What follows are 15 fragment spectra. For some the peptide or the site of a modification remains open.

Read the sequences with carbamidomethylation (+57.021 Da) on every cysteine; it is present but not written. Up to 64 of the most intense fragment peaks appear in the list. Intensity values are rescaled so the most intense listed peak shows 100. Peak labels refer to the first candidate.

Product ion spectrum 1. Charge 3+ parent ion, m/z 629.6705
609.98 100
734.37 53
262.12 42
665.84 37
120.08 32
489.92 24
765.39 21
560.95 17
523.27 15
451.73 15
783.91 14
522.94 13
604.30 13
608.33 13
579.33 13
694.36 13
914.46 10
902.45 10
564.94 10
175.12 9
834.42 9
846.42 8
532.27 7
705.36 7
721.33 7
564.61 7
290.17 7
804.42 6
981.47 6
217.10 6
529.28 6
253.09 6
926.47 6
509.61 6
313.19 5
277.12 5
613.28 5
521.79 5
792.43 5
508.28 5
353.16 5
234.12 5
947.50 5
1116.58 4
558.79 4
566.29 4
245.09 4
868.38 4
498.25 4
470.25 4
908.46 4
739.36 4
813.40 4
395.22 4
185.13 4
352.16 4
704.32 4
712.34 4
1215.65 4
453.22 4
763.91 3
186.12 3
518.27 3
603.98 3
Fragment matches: -
Top hit: no confident match

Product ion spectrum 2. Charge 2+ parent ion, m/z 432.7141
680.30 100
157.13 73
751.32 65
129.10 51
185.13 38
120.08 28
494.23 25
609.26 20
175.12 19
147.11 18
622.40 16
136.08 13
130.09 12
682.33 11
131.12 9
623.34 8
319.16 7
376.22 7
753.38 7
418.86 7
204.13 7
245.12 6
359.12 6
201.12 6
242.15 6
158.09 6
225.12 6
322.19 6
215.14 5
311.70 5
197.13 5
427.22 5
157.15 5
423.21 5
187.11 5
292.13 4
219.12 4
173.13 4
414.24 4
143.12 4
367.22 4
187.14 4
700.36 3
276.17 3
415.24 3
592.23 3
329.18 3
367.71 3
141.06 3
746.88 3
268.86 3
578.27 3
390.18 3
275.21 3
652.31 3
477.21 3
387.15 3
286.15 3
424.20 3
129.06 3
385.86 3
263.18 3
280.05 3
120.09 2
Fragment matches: -
Top hit: unassigned

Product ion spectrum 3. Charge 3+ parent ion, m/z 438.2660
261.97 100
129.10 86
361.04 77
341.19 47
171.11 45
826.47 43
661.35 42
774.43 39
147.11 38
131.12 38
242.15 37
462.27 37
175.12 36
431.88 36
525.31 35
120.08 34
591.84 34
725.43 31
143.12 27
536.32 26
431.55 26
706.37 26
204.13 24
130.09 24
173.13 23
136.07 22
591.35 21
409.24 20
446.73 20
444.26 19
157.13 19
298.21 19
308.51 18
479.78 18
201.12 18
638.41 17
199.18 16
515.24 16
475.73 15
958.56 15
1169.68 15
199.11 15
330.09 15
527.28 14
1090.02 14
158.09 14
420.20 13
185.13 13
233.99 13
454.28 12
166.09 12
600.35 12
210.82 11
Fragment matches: 147.11 is y1 +K, 661.35 is y5, 774.43 is y6 +I, 444.26 is y7 2+ +I, 958.56 is y8 +A, 479.78 is y8 2+, 536.32 is y9 2+ +L, 600.35 is y10 2+ +Q, 242.15 is b2 +LQ, 129.10 is y1-H2O, 130.09 is y1-NH3, 515.24 is y4-H2O, 591.35 is y10-H2O 2+, 591.84 is y10-NH3 2+, 409.24 is b4-NH3, 298.21 is int(LAI)
Top hit: LQLAIIKEEQK, probability 0.99

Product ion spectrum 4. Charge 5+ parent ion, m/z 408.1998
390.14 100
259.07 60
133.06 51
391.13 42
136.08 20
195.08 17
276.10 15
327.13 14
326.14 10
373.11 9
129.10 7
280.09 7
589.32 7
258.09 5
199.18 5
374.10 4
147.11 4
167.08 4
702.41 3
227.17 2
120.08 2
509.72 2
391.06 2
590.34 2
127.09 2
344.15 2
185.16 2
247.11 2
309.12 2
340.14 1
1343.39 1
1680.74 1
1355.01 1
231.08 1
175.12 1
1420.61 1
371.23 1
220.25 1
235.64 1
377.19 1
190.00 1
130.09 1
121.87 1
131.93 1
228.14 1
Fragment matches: -
Top hit: not identified

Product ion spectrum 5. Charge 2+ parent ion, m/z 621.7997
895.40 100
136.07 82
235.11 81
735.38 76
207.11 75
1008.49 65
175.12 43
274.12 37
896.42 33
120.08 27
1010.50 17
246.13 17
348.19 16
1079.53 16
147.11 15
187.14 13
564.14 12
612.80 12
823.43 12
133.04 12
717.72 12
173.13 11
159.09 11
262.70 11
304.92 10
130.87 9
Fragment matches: 175.12 is y1 +R, 735.38 is y6, 895.40 is y7 +C, 1008.49 is y8 +L, 1079.53 is y9 +A, 235.11 is b2 +YA, 348.19 is b3 +L, 207.11 is a2, 612.80 is prec-H2O 2+, 246.13 is int(LC-CO), 274.12 is int(LC), 120.08 is immonium F, 133.04 is immonium C(cam), 136.07 is immonium Y
Top hit: YALCIGQFDR, probability 0.90

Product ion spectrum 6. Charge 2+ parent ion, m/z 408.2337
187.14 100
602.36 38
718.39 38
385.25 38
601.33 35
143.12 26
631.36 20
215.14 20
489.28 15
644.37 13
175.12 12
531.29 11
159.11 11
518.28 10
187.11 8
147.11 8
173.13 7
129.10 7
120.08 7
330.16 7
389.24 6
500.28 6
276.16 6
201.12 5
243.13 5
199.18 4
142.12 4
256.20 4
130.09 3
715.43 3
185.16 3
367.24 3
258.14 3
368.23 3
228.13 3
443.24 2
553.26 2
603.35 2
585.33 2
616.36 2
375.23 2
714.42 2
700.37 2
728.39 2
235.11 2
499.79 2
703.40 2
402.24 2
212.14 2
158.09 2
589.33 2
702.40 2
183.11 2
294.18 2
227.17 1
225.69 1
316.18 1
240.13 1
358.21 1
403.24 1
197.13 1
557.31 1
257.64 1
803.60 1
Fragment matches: 175.12 is y1 +R, 385.25 is y3 +PL, 500.28 is y4 +D, 601.33 is y5 +T, 714.42 is y6 +I, 215.14 is b2 +TI, 316.18 is b3 +T, 158.09 is y1-NH3, 367.24 is y3-H2O, 368.23 is y3-NH3, 197.13 is b2-H2O, 187.14 is a2, 330.16 is int(ITD)
Top hit: TITDPLR, probability 0.85

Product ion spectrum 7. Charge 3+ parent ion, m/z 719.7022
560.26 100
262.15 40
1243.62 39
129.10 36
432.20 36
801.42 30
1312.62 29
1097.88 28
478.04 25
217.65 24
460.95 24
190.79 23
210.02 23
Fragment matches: 432.20 is y3 +PCR, 560.26 is y5 +GA, 801.42 is y7 +QI, 1243.62 is b12
Top hit: LKEISEAAQSADIQIGAPCR, probability 0.60

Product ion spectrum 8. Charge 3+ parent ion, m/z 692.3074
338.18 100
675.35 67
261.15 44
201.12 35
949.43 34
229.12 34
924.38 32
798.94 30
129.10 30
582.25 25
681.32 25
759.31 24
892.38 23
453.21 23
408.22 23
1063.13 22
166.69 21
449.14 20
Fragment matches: -
Top hit: no confident match

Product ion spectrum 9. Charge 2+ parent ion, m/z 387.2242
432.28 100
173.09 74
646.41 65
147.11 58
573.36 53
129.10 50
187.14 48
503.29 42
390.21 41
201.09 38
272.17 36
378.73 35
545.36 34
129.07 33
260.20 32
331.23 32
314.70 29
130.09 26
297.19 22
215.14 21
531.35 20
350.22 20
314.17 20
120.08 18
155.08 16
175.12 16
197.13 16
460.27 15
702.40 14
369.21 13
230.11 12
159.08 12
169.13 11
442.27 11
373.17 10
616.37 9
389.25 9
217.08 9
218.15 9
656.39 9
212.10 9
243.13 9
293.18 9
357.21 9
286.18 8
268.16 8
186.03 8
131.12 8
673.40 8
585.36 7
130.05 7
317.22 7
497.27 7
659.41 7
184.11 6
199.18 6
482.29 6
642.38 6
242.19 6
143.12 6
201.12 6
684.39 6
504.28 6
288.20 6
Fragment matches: 147.11 is y1 +K, 260.20 is y2 +L, 331.23 is y3 +A, 460.27 is y4 +E, 573.36 is y5 +L, 702.40 is y6 +E, 201.09 is b2 +AE, 314.17 is b3 +L, 129.10 is y1-H2O, 130.09 is y1-NH3, 242.19 is y2-H2O, 684.39 is y6-H2O, 173.09 is a2, 286.18 is a3
Top hit: AELEALK, probability 0.95

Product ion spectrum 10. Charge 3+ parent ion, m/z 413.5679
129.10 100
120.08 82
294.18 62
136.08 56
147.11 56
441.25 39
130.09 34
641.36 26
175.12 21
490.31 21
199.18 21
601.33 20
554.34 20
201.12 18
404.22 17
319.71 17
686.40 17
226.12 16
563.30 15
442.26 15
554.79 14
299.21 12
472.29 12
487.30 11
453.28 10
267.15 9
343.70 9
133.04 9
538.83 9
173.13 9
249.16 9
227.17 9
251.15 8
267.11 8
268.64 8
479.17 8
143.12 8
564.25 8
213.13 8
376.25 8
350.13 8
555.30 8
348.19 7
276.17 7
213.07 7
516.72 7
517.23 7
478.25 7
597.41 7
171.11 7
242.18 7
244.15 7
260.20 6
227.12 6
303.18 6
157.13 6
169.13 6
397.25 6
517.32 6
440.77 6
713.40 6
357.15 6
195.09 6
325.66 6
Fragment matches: 147.11 is y1 +K, 294.18 is y2 +F, 441.25 is y3 +F, 641.36 is y5 +SL, 563.30 is y9 2+, 242.18 is b2 +LK, 129.10 is y1-H2O, 130.09 is y1-NH3, 276.17 is y2-H2O, 554.79 is y9-NH3 2+, 227.12 is b4-NH3 2+, 348.19 is int(SLF), 120.08 is immonium F
Top hit: LKNNQSLFFK, probability 0.98

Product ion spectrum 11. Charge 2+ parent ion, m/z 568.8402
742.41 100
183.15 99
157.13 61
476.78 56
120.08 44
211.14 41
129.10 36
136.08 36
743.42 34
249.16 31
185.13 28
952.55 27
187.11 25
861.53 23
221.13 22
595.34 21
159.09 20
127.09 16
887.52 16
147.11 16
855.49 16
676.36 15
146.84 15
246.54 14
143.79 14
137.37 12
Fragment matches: 147.11 is y1 +K, 595.34 is y5, 742.41 is y6 +F, 855.49 is y7 +I, 952.55 is y8 +P, 476.78 is y8 2+, 185.13 is b2 +AI, 129.10 is y1-H2O, 157.13 is a2, 183.15 is int(IP-CO), 211.14 is int(IP), 120.08 is immonium F, 136.08 is immonium Y
Top hit: AIPIFATYIK, probability 0.95

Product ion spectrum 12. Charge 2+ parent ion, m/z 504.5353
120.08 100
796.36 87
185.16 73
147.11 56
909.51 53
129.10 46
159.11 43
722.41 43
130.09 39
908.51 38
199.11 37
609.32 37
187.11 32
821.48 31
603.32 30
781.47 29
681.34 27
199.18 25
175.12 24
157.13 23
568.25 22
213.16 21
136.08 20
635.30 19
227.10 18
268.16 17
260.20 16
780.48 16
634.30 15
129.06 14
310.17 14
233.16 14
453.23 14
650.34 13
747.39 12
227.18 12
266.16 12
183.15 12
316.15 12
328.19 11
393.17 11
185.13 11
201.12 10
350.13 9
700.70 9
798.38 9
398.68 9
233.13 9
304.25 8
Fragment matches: -
Top hit: not identified

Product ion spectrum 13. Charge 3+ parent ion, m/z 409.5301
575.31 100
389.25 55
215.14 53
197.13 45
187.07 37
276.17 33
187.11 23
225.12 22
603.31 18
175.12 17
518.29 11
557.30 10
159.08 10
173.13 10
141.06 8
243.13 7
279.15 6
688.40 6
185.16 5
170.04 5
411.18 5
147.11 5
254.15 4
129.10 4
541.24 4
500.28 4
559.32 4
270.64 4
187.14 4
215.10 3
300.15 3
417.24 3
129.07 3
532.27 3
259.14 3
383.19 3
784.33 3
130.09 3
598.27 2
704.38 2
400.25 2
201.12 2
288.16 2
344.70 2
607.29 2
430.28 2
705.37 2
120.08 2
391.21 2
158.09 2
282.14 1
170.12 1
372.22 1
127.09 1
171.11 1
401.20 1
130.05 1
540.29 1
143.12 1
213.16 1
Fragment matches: -
Top hit: unidentified

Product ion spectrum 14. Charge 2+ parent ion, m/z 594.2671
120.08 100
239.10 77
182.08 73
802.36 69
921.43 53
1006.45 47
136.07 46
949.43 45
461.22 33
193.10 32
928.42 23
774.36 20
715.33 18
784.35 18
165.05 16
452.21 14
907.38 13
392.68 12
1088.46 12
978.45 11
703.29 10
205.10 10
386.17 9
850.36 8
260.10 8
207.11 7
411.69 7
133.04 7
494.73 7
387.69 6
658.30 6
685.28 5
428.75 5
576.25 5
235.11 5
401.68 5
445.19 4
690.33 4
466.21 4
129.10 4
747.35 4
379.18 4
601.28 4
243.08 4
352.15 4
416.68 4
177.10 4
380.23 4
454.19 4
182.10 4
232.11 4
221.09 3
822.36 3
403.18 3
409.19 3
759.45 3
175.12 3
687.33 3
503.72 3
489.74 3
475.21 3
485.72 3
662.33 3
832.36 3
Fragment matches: -
Top hit: no peptide assigned

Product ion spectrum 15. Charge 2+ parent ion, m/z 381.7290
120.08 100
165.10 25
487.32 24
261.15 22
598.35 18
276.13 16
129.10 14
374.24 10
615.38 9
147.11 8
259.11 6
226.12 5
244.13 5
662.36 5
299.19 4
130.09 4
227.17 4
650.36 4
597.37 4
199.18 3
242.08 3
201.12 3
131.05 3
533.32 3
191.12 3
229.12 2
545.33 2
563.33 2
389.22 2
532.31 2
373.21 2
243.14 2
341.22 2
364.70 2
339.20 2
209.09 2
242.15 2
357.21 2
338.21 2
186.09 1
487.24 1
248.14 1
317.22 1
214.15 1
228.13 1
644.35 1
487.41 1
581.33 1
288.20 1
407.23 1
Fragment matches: 147.11 is y1 +K, 317.22 is y3 +GL, 374.24 is y4 +G, 487.32 is y5 +I, 615.38 is y6 +Q, 276.13 is b2 +FQ, 389.22 is b3 +I, 129.10 is y1-H2O, 130.09 is y1-NH3, 357.21 is y4-NH3, 598.35 is y6-NH3, 259.11 is b2-NH3, 248.14 is a2, 373.21 is prec-NH3 2+, 214.15 is int(QI-CO), 228.13 is int(IGG), 242.15 is int(QI), 341.22 is int(IGGL), 120.08 is immonium F
Top hit: FQIGGLK, probability 0.90

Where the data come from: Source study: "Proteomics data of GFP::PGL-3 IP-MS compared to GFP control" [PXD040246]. The sample was taken from Caenorhabditis elegans. Immunoprecipitation-mass spectrometry was used to identify protein components of PGL granules in heat-stressed Caenorhabditis elegans embryos. GFP::PGL-3 was pulled down with GFP-Trap beads from extracts of embryos grown at 26 °C and compared with a GFP-only control pull-down. Recorded for this sample: material: embryos; treatment: heat stress (26 °C); extract: GFP-Trap immunoprecipitation. Protein digestion was performed with trypsin. Peptides were fragmented with HCD and the spectra were recorded on Orbitrap Exploris 480.